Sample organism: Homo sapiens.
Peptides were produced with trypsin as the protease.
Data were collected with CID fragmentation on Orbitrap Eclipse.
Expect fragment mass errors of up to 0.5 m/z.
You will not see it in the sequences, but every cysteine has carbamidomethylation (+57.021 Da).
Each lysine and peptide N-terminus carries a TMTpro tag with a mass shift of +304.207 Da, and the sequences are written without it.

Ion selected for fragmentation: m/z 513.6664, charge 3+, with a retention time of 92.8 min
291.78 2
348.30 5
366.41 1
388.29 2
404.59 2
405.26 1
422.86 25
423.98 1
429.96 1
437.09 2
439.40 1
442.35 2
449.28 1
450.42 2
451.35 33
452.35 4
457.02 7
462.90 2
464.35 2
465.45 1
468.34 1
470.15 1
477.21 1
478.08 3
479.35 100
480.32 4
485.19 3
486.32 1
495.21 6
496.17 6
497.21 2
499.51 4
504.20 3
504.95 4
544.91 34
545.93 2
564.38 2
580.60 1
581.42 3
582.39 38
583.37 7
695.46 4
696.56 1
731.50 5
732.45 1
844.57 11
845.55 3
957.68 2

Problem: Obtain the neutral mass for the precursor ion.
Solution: By the relation M = (m/z − 1.00728) × 3, M is 1537.977 Da.

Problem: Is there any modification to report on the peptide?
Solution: No, none to report.

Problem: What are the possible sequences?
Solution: ALLEIIMK (confidence 98%)

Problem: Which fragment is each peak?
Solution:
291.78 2 y2++
348.30 5 ?
366.41 1 ?
388.29 2 ?
404.59 2 ?
405.26 1 ?
422.86 25 b5++
423.98 1 ?
429.96 1 ?
437.09 2 ?
439.40 1 ?
442.35 2 ?
449.28 1 ?
450.42 2 ?
451.35 33 y1
452.35 4 y1 13C
457.02 7 ?
462.90 2 ?
464.35 2 ?
465.45 1 ?
468.34 1 ?
470.15 1 ?
477.21 1 ?
478.08 3 ?
479.35 100 b6++
480.32 4 ?
485.19 3 ?
486.32 1 ?
495.21 6 ?
496.17 6 ?
497.21 2 ?
499.51 4 ?
504.20 3 ?
504.95 4 ?
544.91 34 b7++
545.93 2 ?
564.38 2 ?
580.60 1 ?
581.42 3 ?
582.39 38 y2
583.37 7 y2 13C
695.46 4 y3
696.56 1 y3 13C
731.50 5 b4
732.45 1 b4 13C
844.57 11 b5
845.55 3 b5 13C
957.68 2 b6

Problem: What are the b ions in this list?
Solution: b4, b5, b6 and b7.

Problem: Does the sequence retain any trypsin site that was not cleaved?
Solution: None.